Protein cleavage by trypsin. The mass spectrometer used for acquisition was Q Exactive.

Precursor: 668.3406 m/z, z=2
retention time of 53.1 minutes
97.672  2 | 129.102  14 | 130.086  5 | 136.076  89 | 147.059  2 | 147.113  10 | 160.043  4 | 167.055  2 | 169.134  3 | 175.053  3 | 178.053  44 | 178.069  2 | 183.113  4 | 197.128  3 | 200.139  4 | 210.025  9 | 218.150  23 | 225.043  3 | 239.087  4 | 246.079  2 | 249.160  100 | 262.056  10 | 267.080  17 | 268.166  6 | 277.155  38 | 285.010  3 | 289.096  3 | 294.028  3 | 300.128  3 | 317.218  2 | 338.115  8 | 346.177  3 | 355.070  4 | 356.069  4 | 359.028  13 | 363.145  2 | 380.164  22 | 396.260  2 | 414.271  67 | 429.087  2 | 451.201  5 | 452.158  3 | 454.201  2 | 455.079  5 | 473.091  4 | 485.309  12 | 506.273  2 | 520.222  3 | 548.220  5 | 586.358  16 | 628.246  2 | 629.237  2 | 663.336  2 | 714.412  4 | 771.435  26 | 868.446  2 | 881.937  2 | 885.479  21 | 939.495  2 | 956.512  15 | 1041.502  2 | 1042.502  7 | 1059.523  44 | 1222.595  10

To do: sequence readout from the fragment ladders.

The 2+ precursor ion, m/z 668.3406, has neutral mass 1334.667 Da.

y series | from C-terminus | start H2O + H+ (19.018):
y1 147.113: +128.095 = K
y2 218.150: +71.037 = A
y3 317.218: +99.068 = V
y4 414.271: +97.053 = P
y5 485.309: +71.038 = A
y6 586.358: +101.049 = T
y7 714.412: +128.054 = Q
y8 771.435: +57.023 = G
y9 885.479: +114.044 = N
y10 956.512: +71.033 = A
y11 1059.523: +103.011 = C
y12 1222.595: +163.072 = Y
From the final y ion to the whole peptide (MH+): 113.08 = L/I

b series | from N-terminus | start H+ (1.007):
b2 277.155: +276.148 = a gap that could be L/I + Y
b3 380.164: +103.009 = C
b4 451.201: +71.037 = A

So the match is IYCANGQTAPVAK, and its mass works out to 1334.665 Da. Caveat: nothing in these steps tells L from I.

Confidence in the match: secure
Assignments: 147.11 (y1), 218.15 (y2), 317.22 (y3), 414.27 (y4), 485.31 (y5), 586.36 (y6), 714.41 (y7), 771.44 (y8), 885.48 (y9), 956.51 (y10), 1059.52 (y11), 1222.60 (y12), 277.16 (b2), 380.16 (b3), 451.20 (b4), 129.10 (y1-18), 130.09 (y1-17), 200.14 (y2-18), 396.26 (y4-18), 868.45 (y9-17), 939.50 (y10-17), 1042.50 (y11-17), 548.22 (b5-17), 249.16 (a2), 147.06 (internal CA-28), 169.13 (internal PV-28), 175.05 (internal CA), 197.13 (internal PV), 239.09 (internal YC-28), 267.08 (internal YC), 268.17 (internal APV), 289.10 (internal CAN), 300.13 (internal NGQ), 338.12 (internal YCA), 452.16 (internal YCAN), 136.08 (imm Y)